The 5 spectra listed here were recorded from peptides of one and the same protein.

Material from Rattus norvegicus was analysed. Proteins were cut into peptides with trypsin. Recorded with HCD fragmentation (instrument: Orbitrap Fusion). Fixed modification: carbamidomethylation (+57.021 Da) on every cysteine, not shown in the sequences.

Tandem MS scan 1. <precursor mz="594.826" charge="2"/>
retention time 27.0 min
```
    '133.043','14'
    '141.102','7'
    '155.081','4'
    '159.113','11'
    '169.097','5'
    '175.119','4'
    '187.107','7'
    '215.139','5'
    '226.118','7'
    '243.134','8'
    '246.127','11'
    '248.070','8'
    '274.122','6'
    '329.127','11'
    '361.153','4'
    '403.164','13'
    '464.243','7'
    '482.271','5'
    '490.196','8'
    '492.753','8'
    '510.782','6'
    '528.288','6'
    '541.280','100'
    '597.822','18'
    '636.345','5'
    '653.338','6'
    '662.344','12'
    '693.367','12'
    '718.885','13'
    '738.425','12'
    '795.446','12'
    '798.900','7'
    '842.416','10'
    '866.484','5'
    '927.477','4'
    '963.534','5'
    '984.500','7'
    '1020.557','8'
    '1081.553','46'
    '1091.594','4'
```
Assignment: PAGPAGPIGPAGAR
Assignment confidence: secure, 99%
Explained peaks: 141.10 a2 | 169.10 b2 | 175.12 y1 | 226.12 b3 | 482.27 y11(2+) | 510.78 y12(2+) | 528.29 y6 | 738.43 y8 | 795.45 y9 | 866.48 y10 | 963.53 y11 | 1020.56 y12 | 1091.59 y13

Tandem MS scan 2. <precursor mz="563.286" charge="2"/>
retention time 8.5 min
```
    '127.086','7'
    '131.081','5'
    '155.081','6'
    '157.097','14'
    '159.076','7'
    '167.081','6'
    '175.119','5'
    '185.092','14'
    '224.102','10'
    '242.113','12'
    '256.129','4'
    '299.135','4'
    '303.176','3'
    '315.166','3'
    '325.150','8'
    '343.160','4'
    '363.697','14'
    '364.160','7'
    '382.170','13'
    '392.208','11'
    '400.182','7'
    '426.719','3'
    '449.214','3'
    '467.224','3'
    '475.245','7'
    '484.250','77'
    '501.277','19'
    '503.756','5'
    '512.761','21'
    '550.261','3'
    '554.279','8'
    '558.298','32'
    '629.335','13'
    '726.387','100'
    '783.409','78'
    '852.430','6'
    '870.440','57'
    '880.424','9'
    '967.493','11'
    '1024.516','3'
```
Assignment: TGPSGPAGPTGAR
Assignment confidence: secure, 99%
Explained peaks: 127.09 int(GP-CO) | 131.08 a2 | 155.08 int(GP) | 157.10 int(PS-CO) | 159.08 b2 | 167.08 int(PS-H2O) | 175.12 y1 | 185.09 int(PS) | 224.10 int(GPS-H2O) | 242.11 int(GPS) | 256.13 b3 | 299.14 int(GPSG) | 303.18 y3 | 315.17 a4 | 325.15 b4-H2O | 343.16 b4 | 363.70 y8(2+) | 382.17 b5-H2O | 392.21 y9(2+) | 400.18 b5 | 426.72 y10-H2O(2+) | 467.22 int(PSGPAG) | 475.25 y11-H2O(2+) | 484.25 y11(2+) | 501.28 y5 | 503.76 y12-H2O(2+) | 512.76 y12(2+) | 550.26 b7-H2O | 554.28 p-H2O(2+) | 558.30 y6 | 629.34 y7 | 726.39 y8 | 783.41 y9 | 852.43 y10-H2O | 870.44 y10 | 967.49 y11 | 1024.52 y12

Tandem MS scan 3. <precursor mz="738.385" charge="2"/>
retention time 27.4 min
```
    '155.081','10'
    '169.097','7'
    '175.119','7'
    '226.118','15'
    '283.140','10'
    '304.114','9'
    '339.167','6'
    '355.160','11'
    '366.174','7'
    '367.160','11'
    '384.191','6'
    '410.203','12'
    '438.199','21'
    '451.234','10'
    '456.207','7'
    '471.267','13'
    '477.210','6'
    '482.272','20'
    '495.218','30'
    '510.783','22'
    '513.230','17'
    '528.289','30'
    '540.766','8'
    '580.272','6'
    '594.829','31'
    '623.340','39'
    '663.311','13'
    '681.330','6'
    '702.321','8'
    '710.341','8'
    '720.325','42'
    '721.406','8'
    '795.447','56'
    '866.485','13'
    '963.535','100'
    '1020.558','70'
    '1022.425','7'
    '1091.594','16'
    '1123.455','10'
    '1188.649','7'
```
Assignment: ETGPAGPAGPIGPAGAR
Assignment confidence: secure, 99%
Explained peaks: 155.08 int(GP) | 169.10 int(PA) | 175.12 y1 | 226.12 int(GPA) | 283.14 int(GPAG) | 367.16 b4-H2O | 438.20 b5-H2O | 451.23 int(PAGPAG) | 456.21 b5 | 471.27 y5 | 482.27 y11(2+) | 495.22 b6-H2O | 510.78 y12(2+) | 513.23 b6 | 528.29 y6 | 594.83 y14(2+) | 623.34 y15(2+) | 663.31 b8-H2O | 720.33 b9-H2O | 721.41 y8-NH3 | 795.45 y9 | 866.49 y10 | 963.54 y11 | 1020.56 y12 | 1091.59 y13 | 1188.65 y14

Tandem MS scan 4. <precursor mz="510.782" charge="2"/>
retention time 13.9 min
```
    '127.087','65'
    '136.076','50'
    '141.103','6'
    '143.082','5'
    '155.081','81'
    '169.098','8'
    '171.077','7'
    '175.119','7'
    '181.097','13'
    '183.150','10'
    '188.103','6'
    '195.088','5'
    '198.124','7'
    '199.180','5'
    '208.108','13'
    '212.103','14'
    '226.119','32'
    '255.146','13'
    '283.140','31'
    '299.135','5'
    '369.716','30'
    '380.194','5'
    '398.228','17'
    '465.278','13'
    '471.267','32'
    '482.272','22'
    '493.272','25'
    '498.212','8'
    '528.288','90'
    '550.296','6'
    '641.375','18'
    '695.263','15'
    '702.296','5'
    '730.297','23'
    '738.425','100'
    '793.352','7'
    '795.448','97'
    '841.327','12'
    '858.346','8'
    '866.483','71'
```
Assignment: GPAGPIGPAGAR
Assignment confidence: secure, 99%
Explained peaks: 127.09 a2 | 141.10 int(PA-CO) | 155.08 b2 | 169.10 int(PA) | 175.12 y1 | 198.12 a3 | 208.11 b3-H2O | 226.12 b3 | 255.15 a4 | 283.14 b4 | 369.72 y8(2+) | 380.19 b5 | 398.23 y9(2+) | 465.28 a6 | 471.27 y5 | 482.27 y11(2+) | 493.27 b6 | 528.29 y6 | 550.30 b7 | 641.38 y7 | 738.43 y8 | 795.45 y9 | 866.48 y10

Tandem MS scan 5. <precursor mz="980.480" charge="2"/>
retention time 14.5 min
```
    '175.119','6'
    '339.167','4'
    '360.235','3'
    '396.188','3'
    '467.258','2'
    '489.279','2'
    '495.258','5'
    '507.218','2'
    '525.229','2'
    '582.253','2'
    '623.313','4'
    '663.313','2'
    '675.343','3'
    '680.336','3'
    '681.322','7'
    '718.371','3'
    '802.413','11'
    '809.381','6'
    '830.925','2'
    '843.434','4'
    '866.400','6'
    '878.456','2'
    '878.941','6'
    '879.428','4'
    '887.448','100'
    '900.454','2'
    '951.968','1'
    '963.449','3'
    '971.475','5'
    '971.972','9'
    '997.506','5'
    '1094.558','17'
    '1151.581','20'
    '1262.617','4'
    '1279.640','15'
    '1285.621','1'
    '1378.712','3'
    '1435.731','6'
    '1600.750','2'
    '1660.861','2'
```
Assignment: GEP[+15.9949]GPAGVQGPPGPAGEEGKR
Assignment confidence: probable, 90%
Explained peaks: 175.12 y1 | 339.17 int(P[+15.9949]GPA) | 360.24 y3 | 396.19 int(P[+15.9949]GPAG) | 489.28 y4 | 495.26 int(P[+15.9949]GPAGV) | 507.22 b6-H2O | 525.23 b6 | 582.25 b7 | 663.31 b8-H2O | 675.34 y6 | 681.32 b8 | 718.37 y15(2+) | 802.41 y17(2+) | 809.38 b9 | 830.93 y18(2+) | 843.43 y8 | 866.40 b10 | 878.94 y19-NH3(2+) | 887.45 y19(2+) | 900.45 y9 | 951.97 y20(2+) | 963.45 b11 | 971.48 p-H2O(2+) | 971.97 p-NH3(2+) | 997.51 y10 | 1094.56 y11 | 1151.58 y12 | 1262.62 y13-NH3 | 1279.64 y13 | 1285.62 b15 | 1378.71 y14 | 1435.73 y15

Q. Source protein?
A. Collagen alpha-1(I) chain (Col1a1, P02454).

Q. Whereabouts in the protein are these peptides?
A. GEPGPAGVQGPPGPAGEEGKR (438-458), TGPSGPAGPTGAR (773-785), ETGPAGPAGPIGPAGAR (1057-1073), PAGPAGPIGPAGAR (1060-1073), GPAGPIGPAGAR (1062-1073).

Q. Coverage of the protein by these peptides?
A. Residues covered: 51; residues in the protein: 1453; coverage: 4%.